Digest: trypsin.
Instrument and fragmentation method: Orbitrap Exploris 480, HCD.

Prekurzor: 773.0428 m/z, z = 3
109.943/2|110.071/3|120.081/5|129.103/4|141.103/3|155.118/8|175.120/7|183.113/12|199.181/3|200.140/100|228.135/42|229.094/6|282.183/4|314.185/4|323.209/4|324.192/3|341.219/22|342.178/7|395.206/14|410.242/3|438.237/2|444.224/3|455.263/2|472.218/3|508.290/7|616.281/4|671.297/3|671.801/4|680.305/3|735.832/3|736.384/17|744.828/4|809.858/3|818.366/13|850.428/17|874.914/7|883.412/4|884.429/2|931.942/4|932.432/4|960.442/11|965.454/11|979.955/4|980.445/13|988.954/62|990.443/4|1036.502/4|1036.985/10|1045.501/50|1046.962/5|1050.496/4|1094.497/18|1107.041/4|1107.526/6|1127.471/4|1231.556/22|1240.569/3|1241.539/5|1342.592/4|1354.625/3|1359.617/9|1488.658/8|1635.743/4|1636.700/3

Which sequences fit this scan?
#1 NLLGGNLFEQHEDNPMLGYR, confident

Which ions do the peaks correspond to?
ion	m/z
H immonium	110.07
F immonium	120.08
y1	175.12
a2	200.14
b2	228.14
int. GGN	229.09
b3-H2O	323.21
b3-NH3	324.19
b3	341.22
int. LGGN	342.18
y3	395.21
b5-NH3	438.24
b5	455.26
y4	508.29
y10²⁺	616.28
y11-NH3²⁺	671.80
y12-H2O²⁺	735.83
y6	736.38
y12²⁺	744.83
y13-NH3²⁺	809.86
y13²⁺	818.37
y7	850.43
y14²⁺	874.91
y16²⁺	960.44
y8	965.45
y17-H2O²⁺	979.96
y17-NH3²⁺	980.45
y17²⁺	988.95
y18-NH3²⁺	1036.99
y18²⁺	1045.50
y9	1094.50
y10	1231.56
y11-NH3	1342.59
y11	1359.62
y12	1488.66
y13	1635.74

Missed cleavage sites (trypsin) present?
Missed cleavages: none.

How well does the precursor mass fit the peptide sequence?
Calculation gives m/z 773.0392, hence an error of +4.7 ppm.